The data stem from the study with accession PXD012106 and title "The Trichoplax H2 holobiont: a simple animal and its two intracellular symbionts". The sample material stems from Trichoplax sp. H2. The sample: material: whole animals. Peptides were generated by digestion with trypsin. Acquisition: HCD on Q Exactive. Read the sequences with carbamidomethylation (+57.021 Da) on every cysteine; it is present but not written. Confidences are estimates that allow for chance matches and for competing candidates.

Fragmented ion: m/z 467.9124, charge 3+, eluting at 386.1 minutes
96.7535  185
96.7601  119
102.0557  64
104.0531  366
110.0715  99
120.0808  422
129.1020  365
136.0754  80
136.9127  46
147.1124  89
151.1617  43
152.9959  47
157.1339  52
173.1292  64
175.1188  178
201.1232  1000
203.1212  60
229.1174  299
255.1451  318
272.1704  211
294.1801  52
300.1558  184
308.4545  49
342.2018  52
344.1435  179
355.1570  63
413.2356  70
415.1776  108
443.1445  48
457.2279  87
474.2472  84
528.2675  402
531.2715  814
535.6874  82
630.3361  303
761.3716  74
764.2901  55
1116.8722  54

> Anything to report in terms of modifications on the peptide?
None to report.

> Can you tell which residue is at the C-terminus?
R = arginine.

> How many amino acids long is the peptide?
Residues: 13.

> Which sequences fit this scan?
DIDLAIMVGAMPR (0.99)

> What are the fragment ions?
104.0531 → imm. M
175.1188 → y1
201.1232 → a2
229.1174 → b2
255.1451 → y2-NH3
272.1704 → y2
300.1558 → int. DLA
342.2018 → int. IDL
344.1435 → b3
413.2356 → int. IDLA
457.2279 → b4
474.2472 → y4
528.2675 → b5
531.2715 → y5
630.3361 → y6
761.3716 → y7

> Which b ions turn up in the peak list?
b2, b3, b4 and b5.

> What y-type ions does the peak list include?
y1, y2, y4, y5, y6 and y7.

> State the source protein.
Malate dehydrogenase (TRIADDRAFT_63987, B3S0L5, Trichoplax adhaerens), residues 147 to 159.